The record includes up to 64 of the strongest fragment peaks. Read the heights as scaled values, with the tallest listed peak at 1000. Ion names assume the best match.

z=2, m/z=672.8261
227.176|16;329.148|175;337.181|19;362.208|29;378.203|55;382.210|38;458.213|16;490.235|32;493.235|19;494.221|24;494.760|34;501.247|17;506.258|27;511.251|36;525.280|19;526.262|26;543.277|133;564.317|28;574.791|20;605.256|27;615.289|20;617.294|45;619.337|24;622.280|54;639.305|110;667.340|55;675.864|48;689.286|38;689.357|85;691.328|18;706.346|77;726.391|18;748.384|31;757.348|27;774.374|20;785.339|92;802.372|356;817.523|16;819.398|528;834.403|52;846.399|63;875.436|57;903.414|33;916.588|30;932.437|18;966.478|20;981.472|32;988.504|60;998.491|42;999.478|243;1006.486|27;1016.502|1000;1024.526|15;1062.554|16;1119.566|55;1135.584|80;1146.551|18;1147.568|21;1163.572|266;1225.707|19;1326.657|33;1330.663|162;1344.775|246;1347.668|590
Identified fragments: y2 (329.148), y3 (543.277), y4 (706.346), y5 (834.403), b4 (382.210), b5 (511.251), b6 (639.305), b7 (802.372), b8 (1016.502), b9 (1163.572), y3-NH3 (526.262), b5-H2O (493.235), b5-NH3 (494.221), b6-NH3 (622.280), b7-NH3 (785.339), b8-H2O (998.491), b8-NH3 (999.478), b9-NH3 (1146.551), a7 (774.374), a8 (988.504), a9 (1135.584), int(K[+86.0368]F) (362.208), int(YK[+86.0368]) (378.203), int(QYK[+86.0368]) (506.258), int(PNEQYK[+86.0368]) (846.399)
Suggested sequence: LGPNEQYK[+86.0368]FY
ID confidence: 0.90
Modifications: hydroxyisobutyrylation on K8
Error: -1.6 ppm
Matched intensity: 55%
Backbone bonds with an ion: 6 of 9
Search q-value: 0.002
Protein: Cytochrome c oxidase subunit NDUFA4 (Ndufa4, Q62425)
Protein positions: 57-66
Observed mass: 1343.638 Da
Termini: one end was not made by the enzyme
Residues the ladder does not order: L1-N4

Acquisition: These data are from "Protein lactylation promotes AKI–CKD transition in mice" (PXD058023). The biological source of the sample is Mus musculus. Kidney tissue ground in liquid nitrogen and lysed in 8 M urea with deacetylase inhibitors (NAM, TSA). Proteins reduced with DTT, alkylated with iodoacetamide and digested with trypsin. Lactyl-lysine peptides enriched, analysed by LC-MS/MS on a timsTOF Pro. Recorded for this sample: material: kidney. The enzyme used for digestion was trypsin. Acquired on timsTOF Pro. Processing: isotope clusters collapsed and converted to charge 1; other peaks left as measured.